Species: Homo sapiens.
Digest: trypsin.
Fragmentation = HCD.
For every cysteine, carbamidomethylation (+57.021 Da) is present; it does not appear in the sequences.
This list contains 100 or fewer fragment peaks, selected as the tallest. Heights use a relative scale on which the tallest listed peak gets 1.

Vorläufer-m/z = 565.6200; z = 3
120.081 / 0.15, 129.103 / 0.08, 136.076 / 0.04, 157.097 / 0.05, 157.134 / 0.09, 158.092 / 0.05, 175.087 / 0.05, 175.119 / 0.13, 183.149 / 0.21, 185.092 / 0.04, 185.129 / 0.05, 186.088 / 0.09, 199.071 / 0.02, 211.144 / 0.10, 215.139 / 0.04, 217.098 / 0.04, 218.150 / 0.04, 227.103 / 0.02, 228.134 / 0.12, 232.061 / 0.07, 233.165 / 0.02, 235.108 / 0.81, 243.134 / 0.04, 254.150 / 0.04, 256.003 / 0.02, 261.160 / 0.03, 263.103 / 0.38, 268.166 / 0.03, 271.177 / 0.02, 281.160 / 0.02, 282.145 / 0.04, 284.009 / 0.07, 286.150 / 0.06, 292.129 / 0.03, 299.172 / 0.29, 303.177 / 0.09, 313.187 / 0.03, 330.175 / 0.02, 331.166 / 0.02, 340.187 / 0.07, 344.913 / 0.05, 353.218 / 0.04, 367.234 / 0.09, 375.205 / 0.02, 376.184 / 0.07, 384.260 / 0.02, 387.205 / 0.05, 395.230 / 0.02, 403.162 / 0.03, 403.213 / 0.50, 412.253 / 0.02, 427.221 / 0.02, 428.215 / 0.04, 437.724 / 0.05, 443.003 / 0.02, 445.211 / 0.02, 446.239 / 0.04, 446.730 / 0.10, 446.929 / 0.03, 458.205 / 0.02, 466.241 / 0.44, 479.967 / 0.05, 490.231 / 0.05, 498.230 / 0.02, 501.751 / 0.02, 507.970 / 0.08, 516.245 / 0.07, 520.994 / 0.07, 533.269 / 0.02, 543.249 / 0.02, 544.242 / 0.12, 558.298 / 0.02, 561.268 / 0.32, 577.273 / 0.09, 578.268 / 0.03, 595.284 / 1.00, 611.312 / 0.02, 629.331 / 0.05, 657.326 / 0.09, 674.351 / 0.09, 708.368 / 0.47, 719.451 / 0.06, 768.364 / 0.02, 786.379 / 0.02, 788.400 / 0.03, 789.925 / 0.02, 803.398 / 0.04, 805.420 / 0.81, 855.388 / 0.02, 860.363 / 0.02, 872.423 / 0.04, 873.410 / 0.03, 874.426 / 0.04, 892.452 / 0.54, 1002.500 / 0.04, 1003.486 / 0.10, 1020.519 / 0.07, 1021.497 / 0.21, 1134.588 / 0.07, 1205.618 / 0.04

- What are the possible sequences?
  DFLNALQ(deam)SPIEYQR
Match confidence: confident

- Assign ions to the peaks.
  120.081: immonium F
136.076: immonium Y
157.097: internal-SP-CO
157.134: internal-AL-CO
158.092: y(1)-NH3
175.119: y(1)
183.149: internal-PI-CO
185.092: internal-SP
185.129: internal-AL
186.088: internal-NA
211.144: internal-PI
215.139: internal-LQ(deam)-CO
228.134: internal-LN
233.165: internal-FL-CO
235.108: a(2)
243.134: internal-LQ(deam)
261.160: internal-FL
263.103: b(2)
286.150: y(2)-NH3
292.129: internal-YQ
299.172: internal-LNA
303.177: y(2)
340.187: internal-PIE
375.205: internal-FLN
376.184: b(3)
403.213: y(6)(2+)
412.253: internal-LNAL
427.221: internal-LQ(deam)SP
428.215: internal-NALQ(deam)
437.724: y(7)-H2O(2+)
446.239: internal-FLNA
446.730: y(7)(2+)
466.241: y(3)
490.231: b(4)
533.269: a(5)
544.242: b(5)-NH3
561.268: b(5)
577.273: y(4)-H2O
595.284: y(4)
657.326: b(6)-NH3
674.351: b(6)
708.368: y(5)
788.400: y(6)-NH3
803.398: b(7)
805.420: y(6)
872.423: b(8)-H2O
892.452: y(7)
1003.486: y(8)-H2O
1021.497: y(8)
1134.588: y(9)
1205.618: y(10)